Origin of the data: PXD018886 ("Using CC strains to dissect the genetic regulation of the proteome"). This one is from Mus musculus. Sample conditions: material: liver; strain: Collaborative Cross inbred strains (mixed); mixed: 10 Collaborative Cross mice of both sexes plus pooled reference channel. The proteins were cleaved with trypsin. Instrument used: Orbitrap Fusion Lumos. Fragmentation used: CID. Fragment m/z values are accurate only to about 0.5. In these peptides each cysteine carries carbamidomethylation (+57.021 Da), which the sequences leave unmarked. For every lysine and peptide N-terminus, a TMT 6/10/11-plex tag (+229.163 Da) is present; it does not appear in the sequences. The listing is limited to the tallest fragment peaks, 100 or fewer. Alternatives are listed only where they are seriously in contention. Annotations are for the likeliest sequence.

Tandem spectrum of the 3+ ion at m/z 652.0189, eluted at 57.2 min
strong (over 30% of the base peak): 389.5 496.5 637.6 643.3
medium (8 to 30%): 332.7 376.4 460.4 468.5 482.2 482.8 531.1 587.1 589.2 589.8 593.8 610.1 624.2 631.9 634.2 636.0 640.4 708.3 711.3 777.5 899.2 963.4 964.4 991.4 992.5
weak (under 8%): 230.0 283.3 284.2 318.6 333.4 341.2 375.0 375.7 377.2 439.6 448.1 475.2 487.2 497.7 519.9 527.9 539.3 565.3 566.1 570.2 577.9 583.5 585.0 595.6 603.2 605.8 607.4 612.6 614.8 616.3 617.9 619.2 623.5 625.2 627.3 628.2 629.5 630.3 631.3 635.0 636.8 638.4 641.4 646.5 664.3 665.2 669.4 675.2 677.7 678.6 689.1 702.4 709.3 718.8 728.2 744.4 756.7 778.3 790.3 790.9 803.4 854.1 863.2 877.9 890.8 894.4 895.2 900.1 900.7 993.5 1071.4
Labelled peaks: 376.4 (y1), 708.3 (y4), 894.4 (y5), 991.4 (y6), 496.5 (y6²⁺), 589.2 (y7²⁺), 565.3 (b3), 664.3 (b4), 332.7 (b4²⁺), 777.5 (b5), 389.5 (b5²⁺), 963.4 (b6), 482.8 (b6²⁺), 531.1 (b7²⁺), 624.2 (b8²⁺), 643.3 (b9-H2O²⁺), 377.2 (y1 13C), 566.1 (b3 13C), 665.2 (b4 13C), 709.3 (y4 13C), 778.3 (b5 13C)
Interpretation: TPHVLWPWGCDK - high, 99%
PTMs: only the fixed ones; Formula: C86[13C]8H138N20[15N]2O21S; Matched intensity: 46%; Backbone bonds with an ion: 7 of 11; Source protein: Epididymis-specific alpha-mannosidase (Man2b2, O54782)